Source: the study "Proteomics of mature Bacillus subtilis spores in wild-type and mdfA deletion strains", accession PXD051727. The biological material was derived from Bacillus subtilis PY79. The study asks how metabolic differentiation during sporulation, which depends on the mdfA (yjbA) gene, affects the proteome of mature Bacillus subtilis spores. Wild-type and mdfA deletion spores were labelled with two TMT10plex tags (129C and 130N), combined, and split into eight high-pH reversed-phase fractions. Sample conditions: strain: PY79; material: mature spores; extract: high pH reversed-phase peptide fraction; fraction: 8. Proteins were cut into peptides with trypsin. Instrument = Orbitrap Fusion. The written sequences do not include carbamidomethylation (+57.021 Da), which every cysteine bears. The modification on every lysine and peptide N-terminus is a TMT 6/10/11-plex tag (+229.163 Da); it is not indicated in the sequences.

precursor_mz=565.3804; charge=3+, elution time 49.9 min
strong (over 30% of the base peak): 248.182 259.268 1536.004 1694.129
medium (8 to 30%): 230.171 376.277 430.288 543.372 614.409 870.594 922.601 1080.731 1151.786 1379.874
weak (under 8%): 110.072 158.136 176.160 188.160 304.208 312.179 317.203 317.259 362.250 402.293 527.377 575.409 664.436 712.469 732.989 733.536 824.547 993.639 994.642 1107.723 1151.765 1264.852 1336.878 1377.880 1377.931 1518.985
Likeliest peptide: SLLAPLHKK - 0.99
Explained intensity: 45%
Precursor neutral mass: 1693.119 Da
Order not fixed by the main ion series: P5-L6
Matched peaks:
110.07 imm H
230.17 cleaved tag
317.20 b1
376.28 y1
402.29 a2
430.29 b2
543.37 b3
614.41 b4
733.54 y2
824.55 b6
870.59 y3
1080.73 y5
1151.77 y6
1264.85 y7
1377.93 y8
1694.13 precursor